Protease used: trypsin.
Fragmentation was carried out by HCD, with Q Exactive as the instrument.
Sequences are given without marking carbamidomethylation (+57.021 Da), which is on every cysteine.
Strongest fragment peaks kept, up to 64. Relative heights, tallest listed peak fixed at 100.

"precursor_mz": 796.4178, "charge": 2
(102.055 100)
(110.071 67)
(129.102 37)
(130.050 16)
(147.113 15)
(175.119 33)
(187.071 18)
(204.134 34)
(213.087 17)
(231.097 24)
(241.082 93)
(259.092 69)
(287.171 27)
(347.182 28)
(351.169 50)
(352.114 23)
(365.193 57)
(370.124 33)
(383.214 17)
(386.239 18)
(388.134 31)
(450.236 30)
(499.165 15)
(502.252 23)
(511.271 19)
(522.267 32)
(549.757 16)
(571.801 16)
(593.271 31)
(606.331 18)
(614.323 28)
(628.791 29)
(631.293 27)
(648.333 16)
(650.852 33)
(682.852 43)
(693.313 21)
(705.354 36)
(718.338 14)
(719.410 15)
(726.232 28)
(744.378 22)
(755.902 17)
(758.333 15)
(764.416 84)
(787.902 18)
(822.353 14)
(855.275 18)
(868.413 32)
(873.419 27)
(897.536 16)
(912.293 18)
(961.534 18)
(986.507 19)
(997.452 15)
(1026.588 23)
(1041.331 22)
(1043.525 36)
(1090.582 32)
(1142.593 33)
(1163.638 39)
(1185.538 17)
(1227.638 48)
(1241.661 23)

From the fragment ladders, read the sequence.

The uncharged mass of the precursor at m/z 796.4178 (2+) is 1590.821 Da.

Here is the y series, read from the C-terminus and starting from water plus a proton (19.018):
y1 147.113: +128.095 = K
y2 204.134: +57.021 = G
y3 351.169: +147.035 = M(+15.99)
y4 450.236: +99.067 = V
y? 606.331: +156.095 = maybe R, or G + V; order not shown
y? 719.410: +113.079 = L/I
y? 961.534: +242.124 = maybe E + L/I, or K + N; order not shown
y? 1090.582: +129.048 = E
y? 1227.638: +137.056 = H
Mass difference, last y ion to MH+: 364.19 = an unread stretch

The b-ion series, read from the N-terminus, with a start of 1.007 (one proton):
b? 365.193: +364.186 = an unread stretch
b? 502.252: +137.059 = H
b? 631.293: +129.041 = E
b? 744.378: +113.085 = L/I
b? 873.419: +129.041 = E
b? 986.507: +113.088 = L/I
b? 1043.525: +57.018 = G
b? 1142.593: +99.068 = V
b? 1241.661: +99.068 = V
How far from the last b ion to MH+ minus water? 332.16 = an unread stretch

Partial sequence: [gap 364.186]HELELGVVM(+15.99)GK. Any L could be I.

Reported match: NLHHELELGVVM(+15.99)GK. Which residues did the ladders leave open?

364.186 = NLH (calculated 364.186)
Its calculated mass is 1590.819 Da, and the precursor gives 1590.821.

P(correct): 0.99
Ions assigned: [(102.055, "immonium E"), (110.071, "immonium H"), (129.102, "y1-H2O"), (147.113, "y1"), (204.134, "y2"), (287.171, "y3-CH4SO"), (347.182, "b3-H2O"), (351.169, "y3"), (365.193, "b3"), (386.239, "y4-CH4SO"), (450.236, "y4"), (502.252, "b4"), (522.267, "b9++"), (571.801, "b10++"), (606.331, "y6"), (614.323, "y11++"), (631.293, "b5"), (650.852, "y12-CH4SO++"), (682.852, "y12++"), (719.410, "y7"), (744.378, "b6"), (764.416, "p-CH4SO++"), (787.902, "p-NH3++"), (873.419, "b7"), (897.536, "y9-CH4SO"), (961.534, "y9"), (986.507, "b8"), (1026.588, "y10-CH4SO"), (1043.525, "b9"), (1090.582, "y10"), (1142.593, "b10"), (1163.638, "y11-CH4SO"), (1227.638, "y11"), (1241.661, "b11")]